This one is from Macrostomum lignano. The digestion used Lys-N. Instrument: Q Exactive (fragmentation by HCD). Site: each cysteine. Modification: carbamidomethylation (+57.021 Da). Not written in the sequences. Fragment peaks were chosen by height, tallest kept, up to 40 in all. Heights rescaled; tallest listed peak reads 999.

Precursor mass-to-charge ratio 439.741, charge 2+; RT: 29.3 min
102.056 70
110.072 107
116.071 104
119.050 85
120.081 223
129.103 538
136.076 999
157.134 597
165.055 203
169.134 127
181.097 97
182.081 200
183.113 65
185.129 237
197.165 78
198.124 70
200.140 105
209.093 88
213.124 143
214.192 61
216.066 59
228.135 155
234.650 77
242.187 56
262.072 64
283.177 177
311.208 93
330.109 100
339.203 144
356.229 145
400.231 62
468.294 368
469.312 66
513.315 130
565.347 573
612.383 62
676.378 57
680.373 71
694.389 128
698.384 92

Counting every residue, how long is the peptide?
Residue count: 7.

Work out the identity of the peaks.
imm(Y) 136.08
y1 182.08
a2 214.19
b2 242.19
b5-H2O²⁺ 283.18
b3-NH3 339.20
b3 356.23
b4 469.31
b5-H2O 565.35
b6-NH3 680.37

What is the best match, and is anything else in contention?
KLNLNNY 0.98

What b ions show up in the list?
b2, b3 and b4.

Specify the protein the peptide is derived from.
Down syndrome cell adhesion molecule-like protein Dscam2 (A0A1I8H9K4), residues 941 to 947 (not unique: other genes encoding it, 2).

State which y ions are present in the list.
y1.